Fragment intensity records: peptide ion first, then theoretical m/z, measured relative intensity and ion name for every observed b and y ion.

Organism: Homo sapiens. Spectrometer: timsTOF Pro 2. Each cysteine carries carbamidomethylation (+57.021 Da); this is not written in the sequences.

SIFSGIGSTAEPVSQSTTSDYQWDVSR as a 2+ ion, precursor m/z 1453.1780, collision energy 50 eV
262.151 699 y2
348.192 637 b3
361.219 899 y3
435.224 262 b4
476.246 562 y4
492.245 999 b5
605.329 450 b6
662.326 537 y5
662.351 150 b7
749.383 337 b8
790.384 400 y6
850.430 986 b9
921.468 450 b10
953.448 450 y7
1050.510 524 b11
1068.474 125 y8
1155.506 250 y9
1246.631 125 b13
1256.554 137 y10
1333.663 250 b14
1357.602 325 y11
1444.634 337 y12

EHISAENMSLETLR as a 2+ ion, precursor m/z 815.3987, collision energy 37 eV
267.109 999 b2
380.193 836 b3
467.225 398 b4
518.293 296 y4
538.262 377 b5
631.377 102 y5
667.305 398 b6
718.409 122 y6
849.450 510 y7
963.493 347 y8
1092.535 102 y9
1250.604 357 y11

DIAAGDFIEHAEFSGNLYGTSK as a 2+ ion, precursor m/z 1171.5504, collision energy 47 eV
234.145 781 y2
392.214 400 y4
543.241 999 b6
555.277 818 y5
690.309 400 b7
803.393 708 b8
839.426 890 y8
926.458 218 y9
932.436 200 b9
1269.575 654 b12
1273.606 708 y12

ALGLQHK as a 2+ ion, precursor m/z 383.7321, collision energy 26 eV
284.172 796 y2
412.230 453 y3
525.314 749 y4
582.336 999 y5
695.420 500 y6

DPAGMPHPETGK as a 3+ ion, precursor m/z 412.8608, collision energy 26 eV
284.124 150 b3
305.182 294 y3
334.672 222 y6(2+)
341.146 48 b4
383.198 454 y7(2+)
434.225 241 y4
448.718 275 y8(2+)
477.229 420 y9(2+)
512.748 270 y10(2+)
531.277 999 y5
668.336 130 y6
706.298 101 b7
765.389 348 y7
896.429 251 y8
1024.488 121 y10

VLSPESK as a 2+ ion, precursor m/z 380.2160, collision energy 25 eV
213.160 218 b2
234.145 168 y2
363.187 153 y3
460.240 777 y4
547.272 999 y5
660.356 297 y6